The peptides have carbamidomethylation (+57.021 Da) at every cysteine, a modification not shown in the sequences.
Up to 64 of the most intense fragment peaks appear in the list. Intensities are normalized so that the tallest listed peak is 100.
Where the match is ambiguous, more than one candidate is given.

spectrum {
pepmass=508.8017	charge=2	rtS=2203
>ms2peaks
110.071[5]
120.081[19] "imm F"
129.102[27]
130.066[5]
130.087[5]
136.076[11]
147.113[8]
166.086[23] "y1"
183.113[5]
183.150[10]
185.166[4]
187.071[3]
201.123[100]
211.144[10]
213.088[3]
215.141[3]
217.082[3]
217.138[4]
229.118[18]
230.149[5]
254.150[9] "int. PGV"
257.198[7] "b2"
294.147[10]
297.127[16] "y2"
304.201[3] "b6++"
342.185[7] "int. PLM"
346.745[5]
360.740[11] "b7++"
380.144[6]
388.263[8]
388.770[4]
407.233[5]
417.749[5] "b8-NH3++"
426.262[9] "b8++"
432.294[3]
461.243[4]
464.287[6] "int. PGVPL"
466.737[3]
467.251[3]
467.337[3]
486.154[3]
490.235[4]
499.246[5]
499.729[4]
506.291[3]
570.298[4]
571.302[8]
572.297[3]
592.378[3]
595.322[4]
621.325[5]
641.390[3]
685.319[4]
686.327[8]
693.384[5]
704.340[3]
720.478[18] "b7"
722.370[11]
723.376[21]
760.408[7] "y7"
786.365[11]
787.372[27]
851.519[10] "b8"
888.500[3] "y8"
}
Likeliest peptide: KKPGVPLMF
Match confidence: strong, 95%
PTMs: none
Molecular formula: C49H81N11O10S
Error: -0.0 ppm
From protein: rRNA-processing protein UTP23 homolog (UTP23, Q9BRU9)
Protein positions: 131-139
Species: Homo sapiens
Neutral mass: 1015.589 Da

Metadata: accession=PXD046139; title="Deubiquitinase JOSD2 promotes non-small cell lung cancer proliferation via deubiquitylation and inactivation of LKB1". The sample under study is from Homo sapiens. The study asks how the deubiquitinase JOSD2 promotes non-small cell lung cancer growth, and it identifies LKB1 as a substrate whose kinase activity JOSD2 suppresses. Digestion enzyme: trypsin. Tandem mass spectra were obtained on Q Exactive Plus by means of HCD fragmentation.